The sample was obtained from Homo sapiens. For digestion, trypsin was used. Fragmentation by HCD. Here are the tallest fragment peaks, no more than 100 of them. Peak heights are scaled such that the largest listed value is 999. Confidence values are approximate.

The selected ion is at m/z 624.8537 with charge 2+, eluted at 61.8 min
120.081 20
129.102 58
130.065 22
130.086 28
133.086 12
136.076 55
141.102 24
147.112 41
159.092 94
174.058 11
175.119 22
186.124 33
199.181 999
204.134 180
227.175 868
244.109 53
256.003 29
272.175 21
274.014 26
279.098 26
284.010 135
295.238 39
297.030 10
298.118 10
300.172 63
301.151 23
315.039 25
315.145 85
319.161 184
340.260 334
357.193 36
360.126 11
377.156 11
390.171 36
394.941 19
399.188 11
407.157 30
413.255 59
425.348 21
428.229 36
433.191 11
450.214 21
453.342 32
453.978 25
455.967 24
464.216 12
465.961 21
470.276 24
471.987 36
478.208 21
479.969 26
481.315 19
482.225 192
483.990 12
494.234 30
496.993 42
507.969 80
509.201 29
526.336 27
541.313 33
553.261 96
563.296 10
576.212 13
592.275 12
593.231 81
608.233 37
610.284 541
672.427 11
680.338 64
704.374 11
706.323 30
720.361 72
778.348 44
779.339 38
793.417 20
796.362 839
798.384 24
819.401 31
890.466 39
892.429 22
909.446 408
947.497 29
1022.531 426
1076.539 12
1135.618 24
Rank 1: LIIIWGAYDGK
ID confidence: 0.99
Could also be: -
Mods: none; Chemical formula: C61H93N13O15; Mass error: +1.2 ppm; Cleavages seen: 10 of 10; Source protein: WD repeat-containing protein 5B (WDR5B, Q86VZ2); Residues: 64-74; Species: Homo sapiens
Ions assigned:
y1-H2O: 129.10
y1-NH3: 130.09
Y immonium: 136.08
y1: 147.11
W immonium: 159.09
y2-H2O: 186.12
a2: 199.18
y2: 204.13
b2: 227.18
int(WG): 244.11
int(IW-CO): 272.18
int(YD): 279.10
int(IW): 300.17
y3-H2O: 301.15
int(WGA): 315.15
y3: 319.16
b3: 340.26
int(IWG): 357.19
y7-NH3^2: 390.17
int(GAYD): 407.16
int(IIW): 413.26
a4: 425.35
int(IWGA): 428.23
b4: 453.34
y4-H2O: 464.22
int(IIWG): 470.28
int(WGAY): 478.21
y4: 482.23
int(IIIW): 526.34
y5: 553.26
y6-H2O: 592.28
y6: 610.28
y7-H2O: 778.35
y7-NH3: 779.34
y7: 796.36
y8: 909.45
y9: 1022.53
y10: 1135.62